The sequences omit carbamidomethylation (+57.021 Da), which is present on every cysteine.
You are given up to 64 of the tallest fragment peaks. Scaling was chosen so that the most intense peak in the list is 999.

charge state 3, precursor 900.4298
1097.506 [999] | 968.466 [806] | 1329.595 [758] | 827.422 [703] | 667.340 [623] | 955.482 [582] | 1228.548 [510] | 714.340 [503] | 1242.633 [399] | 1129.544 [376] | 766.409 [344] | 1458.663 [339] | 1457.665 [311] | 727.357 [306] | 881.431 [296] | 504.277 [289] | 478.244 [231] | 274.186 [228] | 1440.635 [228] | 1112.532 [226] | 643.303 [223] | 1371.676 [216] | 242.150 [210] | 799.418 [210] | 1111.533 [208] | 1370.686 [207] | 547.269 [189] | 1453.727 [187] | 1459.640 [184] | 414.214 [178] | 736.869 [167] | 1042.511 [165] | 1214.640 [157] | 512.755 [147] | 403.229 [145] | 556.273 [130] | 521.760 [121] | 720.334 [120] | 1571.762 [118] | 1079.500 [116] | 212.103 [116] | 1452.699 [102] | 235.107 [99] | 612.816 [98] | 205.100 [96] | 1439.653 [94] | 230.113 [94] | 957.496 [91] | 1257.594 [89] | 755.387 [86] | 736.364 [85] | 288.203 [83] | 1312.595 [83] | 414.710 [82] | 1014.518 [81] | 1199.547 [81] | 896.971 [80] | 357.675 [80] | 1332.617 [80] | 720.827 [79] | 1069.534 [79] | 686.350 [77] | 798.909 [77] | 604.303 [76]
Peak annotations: int(QT-H2O) at 212.103; int(QT) at 230.113; int(LQ) at 242.150; y2 at 274.186; b6^2 at 357.675; y3 at 403.229; b7^2 at 414.214; b8^2 at 478.244; y4 at 504.277; b9-H2O^2 at 512.755; b9^2 at 521.760; b10-H2O^2 at 556.273; b11-H2O^2 at 612.816; b5 at 643.303; y5 at 667.340; b6 at 714.340; b13^2 at 736.364; y6 at 766.409; b7 at 827.422; y7 at 881.431; b8 at 955.482; y8 at 968.466; a9 at 1014.518; b9 at 1042.511; y9-H2O at 1079.500; y9 at 1097.506; b10-H2O at 1111.533; b10-H2O iso1 at 1112.532; b10 at 1129.544; a11 at 1214.640; y10 at 1228.548; b11 at 1242.633; y11 at 1329.595; b12 at 1370.686; y12-H2O at 1439.653; y12-NH3 at 1440.635; b13-H2O at 1453.727; y12 at 1457.665; y12 iso1 at 1458.663
Interpretation: ERDIEALQSSLQTMESDVYTEVR (confidence 98%)
Mods: none
Theoretical neutral mass: 2698.2756 Da
Precursor mass error: -3.0 ppm
Matched intensity: 80%
Precursor neutral mass: 2698.268 Da
Order not shown by the fragments: E1-E5, V22-R23

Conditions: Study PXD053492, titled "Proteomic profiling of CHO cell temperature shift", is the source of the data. The biological material was derived from Cricetulus griseus. Sample conditions: strain: CHO-K1 (monoclonal antibody producing); material: cells; medium: SFM-II; treatment: temperature shift to 31 °C. Peptides were generated by digestion with trypsin. Precursors were fragmented using HCD; instrument: Orbitrap Eclipse.